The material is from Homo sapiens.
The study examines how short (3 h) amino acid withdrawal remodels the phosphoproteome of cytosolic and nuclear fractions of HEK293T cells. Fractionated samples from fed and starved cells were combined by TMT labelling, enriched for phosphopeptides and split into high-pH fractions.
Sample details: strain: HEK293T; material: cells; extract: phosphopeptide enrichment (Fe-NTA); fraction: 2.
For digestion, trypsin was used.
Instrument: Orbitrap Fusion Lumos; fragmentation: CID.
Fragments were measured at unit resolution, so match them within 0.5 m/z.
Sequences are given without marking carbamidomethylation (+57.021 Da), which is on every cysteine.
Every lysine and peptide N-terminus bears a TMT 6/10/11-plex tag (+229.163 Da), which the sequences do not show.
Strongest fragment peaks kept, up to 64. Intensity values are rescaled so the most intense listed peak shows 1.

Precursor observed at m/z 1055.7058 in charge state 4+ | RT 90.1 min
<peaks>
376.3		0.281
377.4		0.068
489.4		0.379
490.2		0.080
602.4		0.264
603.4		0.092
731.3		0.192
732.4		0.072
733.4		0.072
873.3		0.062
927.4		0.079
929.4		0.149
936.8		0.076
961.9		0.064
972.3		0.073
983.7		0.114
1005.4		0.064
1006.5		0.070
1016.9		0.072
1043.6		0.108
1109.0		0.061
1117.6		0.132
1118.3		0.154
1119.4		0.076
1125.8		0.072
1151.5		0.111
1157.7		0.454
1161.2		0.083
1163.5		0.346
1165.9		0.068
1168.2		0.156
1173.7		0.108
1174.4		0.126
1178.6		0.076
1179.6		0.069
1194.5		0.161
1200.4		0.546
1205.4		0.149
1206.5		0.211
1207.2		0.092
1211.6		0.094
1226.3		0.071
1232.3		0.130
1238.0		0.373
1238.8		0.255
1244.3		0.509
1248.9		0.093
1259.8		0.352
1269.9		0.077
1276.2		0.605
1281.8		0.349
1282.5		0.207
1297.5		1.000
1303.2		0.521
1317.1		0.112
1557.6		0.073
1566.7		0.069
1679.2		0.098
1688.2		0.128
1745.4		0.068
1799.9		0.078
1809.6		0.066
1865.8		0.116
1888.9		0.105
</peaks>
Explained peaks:
ion	m/z
y19²⁺	1200.4
y2	489.4
b21²⁺	1238.0
y9	1259.8
y1	376.3
y3	602.4
y4	731.3
b29²⁺	1688.2
b32²⁺	1865.8
b9	1151.5
b29-H2O²⁺	1679.2
y3 M+1	603.4
y2 M+1	490.2
b27-H2O²⁺	1557.6
y4 M+1	732.4
b17-H2O²⁺	1006.5
b27²⁺	1566.7
b31²⁺	1809.6
y13²⁺	873.3
Peptide call: M[Oxidation]ESEGGAEDS[Phospho]AEEGDPLDDDVNEDQGDDQLELIK with an M+1 precursor
Chance of being right: 60%
Also possible: M[Oxidation]ES[Phospho]EGGAEDSAEEGDPLDDDVNEDQGDDQLELIK with an M+1 precursor, probability 30%
Source protein: Heterogeneous nuclear ribonucleoprotein C-like 1 (HNRNPCL1, O60812) | Taxon: Homo sapiens